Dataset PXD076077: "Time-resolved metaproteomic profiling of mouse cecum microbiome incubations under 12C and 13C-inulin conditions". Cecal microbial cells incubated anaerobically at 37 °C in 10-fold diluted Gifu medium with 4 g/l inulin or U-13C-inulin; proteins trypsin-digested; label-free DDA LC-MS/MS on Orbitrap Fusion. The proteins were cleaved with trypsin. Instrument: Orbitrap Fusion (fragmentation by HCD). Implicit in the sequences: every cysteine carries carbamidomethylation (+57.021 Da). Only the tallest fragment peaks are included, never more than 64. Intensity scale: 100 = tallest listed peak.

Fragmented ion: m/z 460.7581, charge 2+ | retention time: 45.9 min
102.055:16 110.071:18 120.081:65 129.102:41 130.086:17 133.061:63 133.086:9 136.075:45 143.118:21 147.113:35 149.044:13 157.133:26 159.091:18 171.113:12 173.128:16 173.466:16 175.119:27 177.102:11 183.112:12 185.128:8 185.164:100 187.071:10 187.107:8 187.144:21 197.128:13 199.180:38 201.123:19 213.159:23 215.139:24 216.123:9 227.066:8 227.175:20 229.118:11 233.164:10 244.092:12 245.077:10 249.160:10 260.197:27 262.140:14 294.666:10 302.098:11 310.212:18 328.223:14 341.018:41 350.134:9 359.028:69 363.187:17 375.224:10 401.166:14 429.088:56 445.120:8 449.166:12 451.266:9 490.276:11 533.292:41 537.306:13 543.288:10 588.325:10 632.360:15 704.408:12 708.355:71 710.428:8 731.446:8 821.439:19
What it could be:
#1 VLGFEDIK, 95%
Mods: none
Elemental formula: C43H69N9O13
Monoisotopic mass: 919.5015 Da
Backbone bonds with an ion: 5 of 7
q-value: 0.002
Observed mass: 919.502 Da
Annotation: {"E immonium": 102.055, "F immonium": 120.081, "y1-H2O+": 129.102, "y1-NH3+": 130.086, "y1+": 147.113, "a2+": 185.164, "b2+": 213.159, "y2+": 260.197, "y3+": 375.224, "int(GFED)": 449.166, "y6+": 708.355, "y7+": 821.439}